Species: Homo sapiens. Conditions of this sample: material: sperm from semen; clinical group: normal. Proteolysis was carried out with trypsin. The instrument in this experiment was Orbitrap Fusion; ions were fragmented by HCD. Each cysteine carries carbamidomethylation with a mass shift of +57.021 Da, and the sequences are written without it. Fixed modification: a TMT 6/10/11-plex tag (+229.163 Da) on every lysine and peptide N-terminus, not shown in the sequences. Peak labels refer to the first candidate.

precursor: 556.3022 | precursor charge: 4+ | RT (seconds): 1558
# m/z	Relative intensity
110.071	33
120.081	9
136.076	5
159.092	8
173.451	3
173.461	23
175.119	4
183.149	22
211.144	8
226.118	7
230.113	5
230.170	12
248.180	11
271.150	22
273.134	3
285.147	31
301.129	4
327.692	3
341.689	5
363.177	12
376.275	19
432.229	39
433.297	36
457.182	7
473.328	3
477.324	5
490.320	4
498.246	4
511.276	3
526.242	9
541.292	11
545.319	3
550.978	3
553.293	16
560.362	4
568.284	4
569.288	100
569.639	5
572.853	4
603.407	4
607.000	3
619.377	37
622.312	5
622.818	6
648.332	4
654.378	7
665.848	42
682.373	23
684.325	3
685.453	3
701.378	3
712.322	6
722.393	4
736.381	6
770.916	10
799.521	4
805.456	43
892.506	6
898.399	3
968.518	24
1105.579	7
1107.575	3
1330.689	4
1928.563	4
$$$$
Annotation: 110.071 imm H, 136.076 imm Y, 159.092 imm W, 183.149 internal IP-CO, 211.144 internal IP, 226.118 internal PQ, 230.170 tag ion, 273.134 internal HY-CO, 285.147 b3²⁺, 301.129 internal HY, 341.689 b4²⁺, 363.177 internal PQH, 376.275 y1, 432.229 b2, 433.297 y2, 526.242 internal PQHY, 541.292 a3, 553.293 y6²⁺, 569.288 b3, 619.377 y3, 654.378 a4, 665.848 y8²⁺, 682.373 b4, 712.322 internal PQHYW, 722.393 y9²⁺, 736.381 internal PIPQHY, 770.916 y10²⁺, 805.456 y4, 892.506 b6, 898.399 internal PQHYWW, 968.518 y5, 1105.579 y6, 1330.689 y8
Rank 1: SDHIPIPQHYWWGK - confident
PTMs: only the fixed ones | Monoisotopic mass: 2221.1838 Da | Bonds covered: 11 of 13 | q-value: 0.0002 | Protein match: Carboxypeptidase Z (CPZ, Q66K79) | Position in protein: 343-356 | Species: Homo sapiens | Measured neutral mass: 2221.180 Da | Residues the ladder does not order: S1-D2, P7-Q8